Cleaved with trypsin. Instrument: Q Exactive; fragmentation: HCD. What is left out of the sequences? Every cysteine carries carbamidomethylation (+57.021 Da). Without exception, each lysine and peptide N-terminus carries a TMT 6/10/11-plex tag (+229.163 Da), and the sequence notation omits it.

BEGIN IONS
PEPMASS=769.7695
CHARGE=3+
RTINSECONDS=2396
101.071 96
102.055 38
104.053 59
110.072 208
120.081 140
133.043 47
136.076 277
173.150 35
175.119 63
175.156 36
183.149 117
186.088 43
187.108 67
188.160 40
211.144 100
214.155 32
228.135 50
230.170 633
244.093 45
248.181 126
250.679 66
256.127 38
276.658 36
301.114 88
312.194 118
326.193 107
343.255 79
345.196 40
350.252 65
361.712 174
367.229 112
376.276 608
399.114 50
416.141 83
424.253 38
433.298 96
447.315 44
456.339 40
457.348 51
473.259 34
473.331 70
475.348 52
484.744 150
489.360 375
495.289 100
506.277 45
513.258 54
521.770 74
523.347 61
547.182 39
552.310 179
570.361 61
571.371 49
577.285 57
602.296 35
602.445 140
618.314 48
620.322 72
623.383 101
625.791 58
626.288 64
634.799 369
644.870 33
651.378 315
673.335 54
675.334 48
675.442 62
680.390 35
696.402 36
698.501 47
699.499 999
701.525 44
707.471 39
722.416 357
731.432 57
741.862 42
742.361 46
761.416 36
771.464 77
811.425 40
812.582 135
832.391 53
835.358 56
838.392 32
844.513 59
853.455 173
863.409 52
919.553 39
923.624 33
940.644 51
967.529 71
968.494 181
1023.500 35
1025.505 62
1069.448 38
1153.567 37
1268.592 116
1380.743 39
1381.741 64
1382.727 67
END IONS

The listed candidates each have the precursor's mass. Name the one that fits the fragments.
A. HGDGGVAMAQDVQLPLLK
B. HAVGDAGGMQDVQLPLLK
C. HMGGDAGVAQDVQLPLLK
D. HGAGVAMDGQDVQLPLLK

The answer is HGAGVAMDGQDVQLPLLK, option D.

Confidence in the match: 99%
Peaks accounted for: 699.499 is y4, 230.170 is cleaved tag, 376.276 is y1, 489.360 is y2, 634.799 is b11 2+, 722.416 is b6, 651.378 is b5, 110.072 is immonium H, 552.310 is b4, 361.712 is b6 2+, 853.455 is b7, 484.744 is b8 2+, 602.445 is y3, 812.582 is y5, 183.149 is int. LP-CO, 1268.592 is b11, 367.229 is b1, 326.193 is b5 2+, 623.383 is a5, 211.144 is int. LP, 495.289 is b3, 101.071 is immonium Q, 301.114 is int. DGQ, 416.141 is int. DGQD, 350.252 is y4 2+, 626.288 is b11-NH3 2+, 1025.505 is b9, 104.053 is immonium M, 625.791 is b11-H2O 2+, 577.285 is b10 2+, 513.258 is b9 2+, 940.644 is y6, 228.135 is int. VQ, 675.334 is b12-H2O 2+, 244.093 is int. QD, 186.088 is int. GQ, 424.253 is b2, 1153.567 is b10, 276.658 is b4 2+